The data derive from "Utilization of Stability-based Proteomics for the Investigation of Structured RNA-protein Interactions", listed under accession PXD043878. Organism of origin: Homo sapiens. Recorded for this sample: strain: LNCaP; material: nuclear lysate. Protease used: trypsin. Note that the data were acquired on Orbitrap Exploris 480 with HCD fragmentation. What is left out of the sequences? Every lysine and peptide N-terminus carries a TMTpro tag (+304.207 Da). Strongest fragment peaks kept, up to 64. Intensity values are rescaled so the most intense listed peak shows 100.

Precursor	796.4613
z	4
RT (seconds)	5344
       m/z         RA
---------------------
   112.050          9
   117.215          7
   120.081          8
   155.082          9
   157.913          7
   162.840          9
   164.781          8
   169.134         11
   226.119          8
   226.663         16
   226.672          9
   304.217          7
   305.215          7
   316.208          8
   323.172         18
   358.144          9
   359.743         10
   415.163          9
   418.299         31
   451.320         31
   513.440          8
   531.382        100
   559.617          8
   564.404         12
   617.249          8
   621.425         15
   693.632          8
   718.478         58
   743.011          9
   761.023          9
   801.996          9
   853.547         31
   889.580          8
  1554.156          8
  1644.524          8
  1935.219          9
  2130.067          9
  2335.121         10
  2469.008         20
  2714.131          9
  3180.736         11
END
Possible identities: {"IIPPQPMEGLGFLDALNSAPVPGIK": "90%"}
Formula: C135[13C]14H242N30[15N]4O39S; Error: +2.8 ppm; Matched intensity: 60%; Cleavages seen: 7 of 24; Protein: Serine/threonine-protein phosphatase 1 regulatory subunit 10 (PPP1R10, Q96QC0); Location: 280-304; Organism: Homo sapiens; Measured neutral mass: 3181.816 Da; Stretches of unproven order: P3-Q5, P6-V21
Marked peaks: y1+ 451.320 | y2+ 564.404 | y3+ 621.425 | y4+ 718.478 | y4++ 359.743 | b1+ 418.299 | b2+ 531.382 | b5+ 853.547 | int(PG) 155.082 | int(PQ) 226.119 | int(PPQ) 323.172 | int(PME) 358.144 | int(PMEG) 415.163 | imm F 120.081 | whole tag 305.215